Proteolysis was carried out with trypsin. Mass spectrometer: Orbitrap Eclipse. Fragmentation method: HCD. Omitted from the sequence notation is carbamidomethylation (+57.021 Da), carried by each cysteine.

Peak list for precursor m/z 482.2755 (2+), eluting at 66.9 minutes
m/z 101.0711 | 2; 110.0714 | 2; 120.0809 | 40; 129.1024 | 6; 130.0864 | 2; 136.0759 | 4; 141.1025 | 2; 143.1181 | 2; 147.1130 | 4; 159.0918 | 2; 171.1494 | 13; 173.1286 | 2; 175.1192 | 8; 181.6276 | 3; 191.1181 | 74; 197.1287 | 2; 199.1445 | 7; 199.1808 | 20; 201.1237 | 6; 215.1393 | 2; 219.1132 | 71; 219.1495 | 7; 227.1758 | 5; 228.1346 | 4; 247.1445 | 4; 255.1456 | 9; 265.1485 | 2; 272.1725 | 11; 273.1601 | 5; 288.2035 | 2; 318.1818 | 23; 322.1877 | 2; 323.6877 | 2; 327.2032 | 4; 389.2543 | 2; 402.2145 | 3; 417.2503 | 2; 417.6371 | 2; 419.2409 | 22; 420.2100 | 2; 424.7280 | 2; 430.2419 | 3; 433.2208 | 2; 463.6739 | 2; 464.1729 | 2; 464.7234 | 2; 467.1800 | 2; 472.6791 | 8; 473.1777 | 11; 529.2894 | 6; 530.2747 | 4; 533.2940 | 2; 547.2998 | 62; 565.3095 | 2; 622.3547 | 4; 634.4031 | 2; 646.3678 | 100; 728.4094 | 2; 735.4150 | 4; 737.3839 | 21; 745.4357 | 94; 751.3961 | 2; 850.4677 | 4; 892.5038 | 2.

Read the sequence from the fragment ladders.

A neutral mass of 962.536 Da follows from the precursor at m/z 482.2755 with charge 2+.

We read the y series from the C-terminus, starting from water plus a proton (19.018):
y1 175.1192: +156.1014 = R
y2 272.1725: +97.0533 = P
y3 419.2409: +147.0684 = F
y4 547.2998: +128.0589 = Q
y5 646.3678: +99.0680 = V
y6 745.4357: +99.0679 = V
y7 892.5038: +147.0681 = F
Whole peptide (MH+) minus the last y ion: 71.04 = A

With a proton (1.007) as the starting point, the b ladder from the N-terminus reads:
b2 219.1132: +218.1059 = possibly A + F
b3 318.1818: +99.0686 = V
b4 417.2503: +99.0685 = V

AFVVQFPR matches; calculated mass 962.534 Da.

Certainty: 0.99
Peak assignments: 175.1192 (y(1)) | 272.1725 (y(2)) | 419.2409 (y(3)) | 547.2998 (y(4)) | 646.3678 (y(5)) | 323.6877 (y(5)++) | 745.4357 (y(6)) | 892.5038 (y(7)) | 219.1132 (b(2)) | 318.1818 (b(3)) | 417.2503 (b(4)) | 255.1456 (y(2)-NH3) | 402.2145 (y(3)-NH3) | 529.2894 (y(4)-H2O) | 530.2747 (y(4)-NH3) | 728.4094 (y(6)-NH3) | 191.1181 (a(2)) | 389.2543 (a(4)) | 171.1494 (int VV-CO) | 199.1445 (int VV) | 219.1495 (int FV-CO) | 228.1346 (int VQ) | 247.1445 (int FV) | 327.2032 (int VVQ) | 101.0711 (imm. Q) | 120.0809 (imm. F)